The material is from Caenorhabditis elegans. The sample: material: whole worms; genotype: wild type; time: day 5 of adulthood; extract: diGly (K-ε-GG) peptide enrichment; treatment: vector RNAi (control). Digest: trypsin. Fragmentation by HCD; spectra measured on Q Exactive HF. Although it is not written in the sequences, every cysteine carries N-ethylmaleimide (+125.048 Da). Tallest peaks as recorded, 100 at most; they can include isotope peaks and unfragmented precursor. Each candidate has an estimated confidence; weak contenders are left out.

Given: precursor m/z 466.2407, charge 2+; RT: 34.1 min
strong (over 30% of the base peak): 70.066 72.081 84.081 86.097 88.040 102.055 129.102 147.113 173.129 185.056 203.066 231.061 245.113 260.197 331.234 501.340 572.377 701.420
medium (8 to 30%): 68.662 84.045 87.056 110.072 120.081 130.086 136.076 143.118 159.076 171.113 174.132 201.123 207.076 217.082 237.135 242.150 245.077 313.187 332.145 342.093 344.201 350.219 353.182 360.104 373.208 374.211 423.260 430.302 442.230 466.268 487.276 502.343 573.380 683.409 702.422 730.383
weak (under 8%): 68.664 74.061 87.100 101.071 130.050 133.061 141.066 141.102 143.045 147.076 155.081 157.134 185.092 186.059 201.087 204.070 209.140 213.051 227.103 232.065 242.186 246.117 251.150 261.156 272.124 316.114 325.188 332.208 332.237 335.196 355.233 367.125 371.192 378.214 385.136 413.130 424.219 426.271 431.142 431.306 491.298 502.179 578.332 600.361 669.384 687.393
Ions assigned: 147.113 (y1), 260.197 (y2), 331.234 (y3), 430.302 (y4), 501.340 (y5), 572.377 (y6), 701.420 (y7), 231.061 (b2), 360.104 (b3), 431.142 (b4), 502.179 (b5), 129.102 (y1-H2O), 130.086 (y1-NH3), 242.186 (y2-H2O), 683.409 (y7-H2O), 213.051 (b2-H2O), 342.093 (b3-H2O), 413.130 (b4-H2O), 88.040 (a1), 203.066 (a2), 143.118 (internal AV-CO), 171.113 (internal AV), 201.087 (internal EA), 217.082 (internal DE-CO), 242.150 (internal AAV), 245.077 (internal DE), 272.124 (internal EAA), 313.187 (internal AAVA), 316.114 (internal DEA), 355.233 (internal AVAI), 371.192 (internal EAAV), 72.081 (Imm-V), 84.045 (Imm-E-H2O), 84.081 (Imm-K-NH3), 86.097 (Imm-L/I), 102.055 (Imm-E), 87.100 (Imm-L/I 13C), 204.070 (a2 13C), 232.065 (b2 13C), 332.237 (y3 13C), 431.306 (y4 13C), 502.343 (y5 13C), 573.380 (y6 13C), 702.422 (y7 13C)
Proposed peptides: {"DDEAAVAIK": "99%"}
Modifications: none | Monoisotopic mass: 930.4658 Da | Precursor mass error: +1.1 ppm | Intensity explained: 62% | Bonds covered: 7 of 8 | Protein's organism: Caenorhabditis elegans | Observed mass: 930.467 Da | Residues whose order the peaks leave open: none